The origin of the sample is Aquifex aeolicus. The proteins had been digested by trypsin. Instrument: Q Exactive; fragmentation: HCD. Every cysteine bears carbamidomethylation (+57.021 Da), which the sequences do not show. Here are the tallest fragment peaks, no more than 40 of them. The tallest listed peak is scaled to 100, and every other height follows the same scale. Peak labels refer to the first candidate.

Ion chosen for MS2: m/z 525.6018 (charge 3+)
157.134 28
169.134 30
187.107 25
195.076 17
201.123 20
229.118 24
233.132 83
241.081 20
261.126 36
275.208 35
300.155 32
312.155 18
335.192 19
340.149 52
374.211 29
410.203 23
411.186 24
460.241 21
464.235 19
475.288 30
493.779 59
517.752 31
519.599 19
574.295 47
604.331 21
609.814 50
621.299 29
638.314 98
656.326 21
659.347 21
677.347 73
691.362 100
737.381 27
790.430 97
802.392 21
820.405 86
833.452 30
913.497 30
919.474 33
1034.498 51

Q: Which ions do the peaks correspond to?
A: int(EV-CO) (201.123) | int(EV) (229.118) | b2-NH3 (241.081) | y2 (275.208) | int(EVA) (300.155) | b3-NH3 (340.149) | b4-H2O (410.203) | b4-NH3 (411.186) | y8^2 (460.241) | y4 (475.288) | y9^2 (517.752) | precursor-H2O^3 (519.599) | y10^2 (574.295) | y5 (604.331) | y11^2 (609.814) | b6-H2O (638.314) | b6 (656.326) | y12^2 (659.347) | y6 (691.362) | b7-H2O (737.381) | y7-H2O (802.392) | y7 (820.405) | y8 (919.474) | y9 (1034.498)

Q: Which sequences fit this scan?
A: QEVALDVESEAEKK
Reliability: confident

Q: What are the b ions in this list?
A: b6.